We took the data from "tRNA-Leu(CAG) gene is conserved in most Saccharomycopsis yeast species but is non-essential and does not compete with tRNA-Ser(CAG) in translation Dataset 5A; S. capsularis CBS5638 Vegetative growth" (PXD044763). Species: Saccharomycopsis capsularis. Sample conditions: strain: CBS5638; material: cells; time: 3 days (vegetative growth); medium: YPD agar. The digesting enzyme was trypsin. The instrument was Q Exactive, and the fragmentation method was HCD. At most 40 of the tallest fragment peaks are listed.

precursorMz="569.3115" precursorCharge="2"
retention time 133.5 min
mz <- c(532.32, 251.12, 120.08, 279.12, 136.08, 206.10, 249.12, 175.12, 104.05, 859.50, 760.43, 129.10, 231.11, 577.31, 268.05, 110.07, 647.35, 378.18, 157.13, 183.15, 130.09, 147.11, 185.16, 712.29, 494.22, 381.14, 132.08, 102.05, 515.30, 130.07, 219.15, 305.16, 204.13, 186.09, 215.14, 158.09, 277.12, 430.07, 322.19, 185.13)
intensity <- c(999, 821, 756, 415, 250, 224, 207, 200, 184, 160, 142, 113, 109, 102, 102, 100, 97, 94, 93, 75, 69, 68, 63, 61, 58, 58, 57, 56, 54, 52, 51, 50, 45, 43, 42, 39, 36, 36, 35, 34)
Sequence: MFVLDPIFR, 99%
Modifications: none | Elemental formula: C55H84N12O12S | Calculated monoisotopic mass: 1136.6052 Da | Error: +2.8 ppm | Bonds covered: 6 of 8 | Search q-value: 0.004 | Stretches of unproven order: M1-F2, P6-I7
Peak annotations:
mz,ion
175.12,y_1 +R
322.19,y_2 +F
532.32,y_4 +PI
647.35,y_5 +D
760.43,y_6 +L
859.50,y_7 +V
279.12,b_2 +MF
378.18,b_3 +V
158.09,y_1-NH3
305.16,y_2-NH3
515.30,y_4-NH3
251.12,a_2
104.05,M immonium
120.08,F immonium